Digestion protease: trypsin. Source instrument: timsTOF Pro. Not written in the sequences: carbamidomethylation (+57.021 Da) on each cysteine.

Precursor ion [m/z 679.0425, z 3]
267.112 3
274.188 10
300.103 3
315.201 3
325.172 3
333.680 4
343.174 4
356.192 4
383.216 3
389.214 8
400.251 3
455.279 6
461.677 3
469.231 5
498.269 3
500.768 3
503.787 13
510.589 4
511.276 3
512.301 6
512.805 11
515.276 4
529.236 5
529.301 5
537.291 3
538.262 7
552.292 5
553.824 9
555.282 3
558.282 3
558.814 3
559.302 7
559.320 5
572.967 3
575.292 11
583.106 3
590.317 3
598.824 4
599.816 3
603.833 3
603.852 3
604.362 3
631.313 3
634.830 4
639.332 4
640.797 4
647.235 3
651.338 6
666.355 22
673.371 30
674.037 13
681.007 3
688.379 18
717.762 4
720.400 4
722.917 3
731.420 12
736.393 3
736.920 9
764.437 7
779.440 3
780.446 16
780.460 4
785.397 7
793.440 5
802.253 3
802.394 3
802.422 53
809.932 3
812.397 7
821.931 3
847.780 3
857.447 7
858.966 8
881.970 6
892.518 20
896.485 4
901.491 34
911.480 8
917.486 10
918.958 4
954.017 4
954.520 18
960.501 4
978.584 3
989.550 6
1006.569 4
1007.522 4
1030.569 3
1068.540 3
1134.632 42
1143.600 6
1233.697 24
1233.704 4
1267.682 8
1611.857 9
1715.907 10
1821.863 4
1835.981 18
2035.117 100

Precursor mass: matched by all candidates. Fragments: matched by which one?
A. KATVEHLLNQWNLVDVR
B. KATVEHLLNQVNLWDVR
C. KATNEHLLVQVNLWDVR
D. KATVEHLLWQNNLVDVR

Option: B; peptide: KATVEHLLNQVNLWDVR. The number of matched b and y ions is 16 for A, 20 for B, 13 for C and 12 for D.

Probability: 0.99
Ion assignments: 2035.117: prec; 802.422: y(6); 1134.632: b(10); 901.491: y(7); 673.371: prec-NH3^3+; 1233.697: b(11); 666.355: b(6); 892.518: b(8); 688.379: y(5); 1835.981: y(15); 503.787: b(9)^2+; 575.292: y(4); 274.188: y(2); 389.214: y(3); 858.966: y(14)-H2O^2+; 559.302: b(10)-NH3^2+; 785.397: y(6)-NH3; 1143.600: y(9); 989.550: b(9)-NH3; 529.301: b(5); 1006.569: b(9); 333.680: b(6)^2+; 515.276: y(8)^2+; 356.192: int. LNQ; 954.017: y(16)^2+; 779.440: b(7); 400.251: b(4); 325.172: b(6)-NH3^2+; 558.814: b(10)-H2O^2+; 809.932: y(13)-NH3^2+